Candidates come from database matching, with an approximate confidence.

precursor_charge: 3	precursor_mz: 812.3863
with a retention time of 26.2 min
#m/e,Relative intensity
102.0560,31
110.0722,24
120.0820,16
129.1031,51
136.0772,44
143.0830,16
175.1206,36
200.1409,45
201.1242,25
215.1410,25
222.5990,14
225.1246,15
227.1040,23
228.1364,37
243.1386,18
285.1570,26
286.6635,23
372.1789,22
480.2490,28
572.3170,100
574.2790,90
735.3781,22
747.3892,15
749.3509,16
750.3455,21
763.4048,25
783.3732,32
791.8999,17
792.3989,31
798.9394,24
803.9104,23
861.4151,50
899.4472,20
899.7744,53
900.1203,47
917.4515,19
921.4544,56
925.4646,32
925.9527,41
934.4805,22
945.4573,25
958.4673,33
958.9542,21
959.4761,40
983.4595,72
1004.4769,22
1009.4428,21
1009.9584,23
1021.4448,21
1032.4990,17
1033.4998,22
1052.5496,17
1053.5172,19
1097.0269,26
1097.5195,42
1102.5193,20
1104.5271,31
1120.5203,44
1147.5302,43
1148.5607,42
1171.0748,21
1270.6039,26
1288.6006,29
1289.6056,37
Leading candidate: ELEVDQGVEVPAPEEGYPAAGTR with a sodium ion in place of a proton (+21.982 Da) (unlocalised) (prob. 90%)
Protein match: Sulfite reductase (NADPH) (DEACI_4027, A0A8S0WRB9)
Peak annotations: 175.1206 (y1); 572.3170 (y6); 286.6635 (y6(2+)); 735.3781 (y7); 792.3989 (y8); 921.4544 (y9); 1147.5302 (y11); 574.2790 (y11(2+)); 783.3732 (y15(2+)); 861.4151 (y17(2+)); 1032.4990 (y20(2+)); 1097.0269 (y21(2+)); 243.1386 (b2); 372.1789 (b3); 1021.4448 (b9); 1120.5203 (b10); 1288.6006 (b12); 225.1246 (b2-H2O); 1102.5193 (b10-H2O); 1270.6039 (b12-H2O); 102.0560 (a1); 215.1410 (a2); 143.0830 (int(AA)); 227.1040 (int(PE)); 285.1570 (int(QGV)); 136.0772 (imm Y); 1097.5195 (y21(2+) M+1); 1289.6056 (b12 M+1)

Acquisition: The sample was taken from Acididesulfobacillus acetoxydans. Cells sonicated, proteins reduced, alkylated, captured by protein aggregation capture, trypsin digested, C8 cleanup; nanoLC EASY-nLC1000 C18 50 min gradient, Orbitrap Exploris 480 DDA, MaxQuant LFQ. Experimental condition: strain: DSM 29876; material: cells; medium: anoxic basal medium with glycerol and yeast extract; time: mid-exponential phase; treatment: nitrate as electron acceptor (20 mM nitrate). Enzymatic digestion was performed using trypsin. Precursors were fragmented using HCD; instrument: Orbitrap Exploris 480.